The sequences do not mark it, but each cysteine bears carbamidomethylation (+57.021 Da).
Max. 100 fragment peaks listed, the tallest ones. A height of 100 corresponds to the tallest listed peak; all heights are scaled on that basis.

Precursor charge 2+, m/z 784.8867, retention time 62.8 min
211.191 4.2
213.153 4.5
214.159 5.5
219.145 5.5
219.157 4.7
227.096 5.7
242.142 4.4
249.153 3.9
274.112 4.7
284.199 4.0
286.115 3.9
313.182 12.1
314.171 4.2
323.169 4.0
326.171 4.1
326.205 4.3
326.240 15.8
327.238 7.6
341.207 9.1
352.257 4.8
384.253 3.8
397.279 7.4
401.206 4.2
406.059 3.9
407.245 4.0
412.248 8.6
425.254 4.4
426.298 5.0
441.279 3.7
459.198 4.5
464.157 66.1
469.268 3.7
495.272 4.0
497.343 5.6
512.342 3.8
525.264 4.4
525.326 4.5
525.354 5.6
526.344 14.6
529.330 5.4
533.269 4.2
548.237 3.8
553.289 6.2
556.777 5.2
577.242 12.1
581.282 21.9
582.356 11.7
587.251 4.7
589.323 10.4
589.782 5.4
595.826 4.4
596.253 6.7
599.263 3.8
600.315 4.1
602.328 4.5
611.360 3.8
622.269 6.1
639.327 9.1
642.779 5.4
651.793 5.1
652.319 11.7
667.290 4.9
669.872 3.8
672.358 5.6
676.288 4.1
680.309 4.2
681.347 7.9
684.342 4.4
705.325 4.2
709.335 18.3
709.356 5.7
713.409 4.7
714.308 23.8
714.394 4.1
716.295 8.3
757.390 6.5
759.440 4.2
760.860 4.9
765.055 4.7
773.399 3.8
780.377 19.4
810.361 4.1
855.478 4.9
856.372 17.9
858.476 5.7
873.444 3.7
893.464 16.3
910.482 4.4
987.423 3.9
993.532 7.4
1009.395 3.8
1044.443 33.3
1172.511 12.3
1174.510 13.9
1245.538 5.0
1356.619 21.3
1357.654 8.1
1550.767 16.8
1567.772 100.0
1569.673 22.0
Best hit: VIIAGAGMAAHLPGMC, 0.99
Modified residues: only the fixed ones
Precursor mass error: -5.4 ppm
Explained intensity: 27%
Specificity: one end was not made by the enzyme
Fragment annotation: 464.157 -> y4, 577.242 -> y5, 714.308 -> y6, 856.372 -> y8, 987.423 -> y9, 1044.443 -> y10, 1172.511 -> y12, 622.269 -> y13 2+, 1356.619 -> y14, 326.240 -> b3, 397.279 -> b4, 582.356 -> b7, 713.409 -> b8, 855.478 -> b10

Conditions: Proteolysis: trypsin.